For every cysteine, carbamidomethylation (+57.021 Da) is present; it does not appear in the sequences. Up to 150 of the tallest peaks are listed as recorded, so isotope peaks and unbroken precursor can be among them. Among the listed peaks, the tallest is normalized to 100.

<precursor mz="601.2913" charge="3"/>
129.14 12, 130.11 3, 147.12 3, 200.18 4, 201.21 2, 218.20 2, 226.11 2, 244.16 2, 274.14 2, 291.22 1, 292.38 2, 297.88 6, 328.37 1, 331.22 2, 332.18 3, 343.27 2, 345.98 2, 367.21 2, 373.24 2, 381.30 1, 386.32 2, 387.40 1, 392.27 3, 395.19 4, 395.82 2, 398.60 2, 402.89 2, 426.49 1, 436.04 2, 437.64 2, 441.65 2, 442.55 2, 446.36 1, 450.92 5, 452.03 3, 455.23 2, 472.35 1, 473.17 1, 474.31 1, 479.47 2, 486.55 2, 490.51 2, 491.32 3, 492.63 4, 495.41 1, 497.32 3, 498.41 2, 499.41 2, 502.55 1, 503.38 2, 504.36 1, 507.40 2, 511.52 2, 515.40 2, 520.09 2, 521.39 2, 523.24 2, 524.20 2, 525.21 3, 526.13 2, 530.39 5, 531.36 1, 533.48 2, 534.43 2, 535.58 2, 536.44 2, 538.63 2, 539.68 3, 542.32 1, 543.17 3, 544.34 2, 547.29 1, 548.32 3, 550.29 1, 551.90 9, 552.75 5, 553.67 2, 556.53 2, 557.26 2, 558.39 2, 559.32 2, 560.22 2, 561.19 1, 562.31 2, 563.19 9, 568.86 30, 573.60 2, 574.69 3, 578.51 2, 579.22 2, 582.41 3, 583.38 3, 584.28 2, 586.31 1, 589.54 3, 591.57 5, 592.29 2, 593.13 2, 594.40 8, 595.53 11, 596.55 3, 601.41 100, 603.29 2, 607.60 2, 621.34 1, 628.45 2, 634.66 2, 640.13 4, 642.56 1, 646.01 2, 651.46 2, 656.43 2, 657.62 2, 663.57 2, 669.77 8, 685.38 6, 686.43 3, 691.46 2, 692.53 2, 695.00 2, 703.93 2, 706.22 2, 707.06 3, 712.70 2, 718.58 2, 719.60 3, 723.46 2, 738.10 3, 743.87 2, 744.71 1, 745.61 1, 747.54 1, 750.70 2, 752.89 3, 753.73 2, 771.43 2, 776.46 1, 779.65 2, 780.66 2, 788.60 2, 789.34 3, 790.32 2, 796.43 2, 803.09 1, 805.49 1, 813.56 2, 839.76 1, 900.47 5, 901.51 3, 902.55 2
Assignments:
| m/z | ion |
|---|---|
| 147.12 | y1 |
| 291.22 | y3 |
| 392.27 | y4 |
| 491.32 | y5 |
| 628.45 | y6 |
| 685.38 | y7 |
| 900.47 | y9 |
| 450.92 | y9²⁺ |
| 543.17 | y11²⁺ |
| 591.57 | y12²⁺ |
| 525.21 | y15³⁺ |
| 367.21 | b3 |
| 621.34 | b5 |
| 789.34 | b7 |
| 395.19 | b7²⁺ |
| 559.32 | b10²⁺ |
| 129.14 | y1-H2O |
| 738.10 | y15-H3PO4²⁺ |
| 568.86 | prec-H3PO4³⁺ |
| 595.53 | prec-H2O³⁺ |
| 686.43 | y7+i |
| 901.51 | y9+i |
Leading candidate: KTHS[+79.9663]SPALSQGHVTGSK
Estimated confidence: weak, 50%
Other possibilities: KTHSS[+79.9663]PALSQGHVTGSK [weak, 45%]
The fragments leave the site open.
Species: Homo sapiens
Measured neutral mass: 1800.852 Da

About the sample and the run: The sample derives from Homo sapiens. Experimental condition: material: fresh frozen brain tissue; clinical group: normal brain. Run on Orbitrap Fusion Lumos. The fragment scans are low resolution (about ±0.5 m/z).